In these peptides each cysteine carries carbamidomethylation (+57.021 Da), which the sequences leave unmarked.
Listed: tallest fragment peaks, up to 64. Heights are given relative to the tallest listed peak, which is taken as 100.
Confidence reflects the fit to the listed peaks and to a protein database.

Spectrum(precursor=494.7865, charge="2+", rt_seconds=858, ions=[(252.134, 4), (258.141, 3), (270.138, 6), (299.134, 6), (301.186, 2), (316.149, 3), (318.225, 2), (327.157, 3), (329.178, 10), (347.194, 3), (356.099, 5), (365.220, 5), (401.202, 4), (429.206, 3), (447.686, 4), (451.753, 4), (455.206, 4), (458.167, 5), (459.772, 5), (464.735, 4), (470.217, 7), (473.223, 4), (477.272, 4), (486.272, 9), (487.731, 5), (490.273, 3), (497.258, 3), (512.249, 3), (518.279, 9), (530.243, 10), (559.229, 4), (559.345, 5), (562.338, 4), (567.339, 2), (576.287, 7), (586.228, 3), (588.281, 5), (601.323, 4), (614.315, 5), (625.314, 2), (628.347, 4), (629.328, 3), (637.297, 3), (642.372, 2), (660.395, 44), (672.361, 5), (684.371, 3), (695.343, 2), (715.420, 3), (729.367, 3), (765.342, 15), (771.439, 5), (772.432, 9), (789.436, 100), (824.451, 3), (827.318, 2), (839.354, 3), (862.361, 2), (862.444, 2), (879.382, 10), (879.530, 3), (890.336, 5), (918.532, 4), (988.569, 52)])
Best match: AKETLEGIK [confident, 99%]
Modifications: none
Monoisotopic mass: 987.5601 Da
Mass error: -1.6 ppm
Explained intensity: 53%
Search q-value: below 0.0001
Organism: Flavobacterium johnsoniae
Marked peaks:
  301.186 a3
  329.178 b3
  401.202 TLEG internal
  473.223 ETLE internal
  486.272 precursor-NH3(2+)
  559.345 y5
  642.372 y6-H2O
  660.395 y6
  672.361 b6
  729.367 b7
  771.439 y7-H2O
  789.436 y7
  824.451 b8-H2O
  988.569 precursor

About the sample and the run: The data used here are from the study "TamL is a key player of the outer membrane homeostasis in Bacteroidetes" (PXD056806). Organism of origin: Flavobacterium johnsoniae. Experimental condition: medium: CYE medium. Proteins were proteolysed with trypsin. For these measurements the instrument was timsTOF Pro.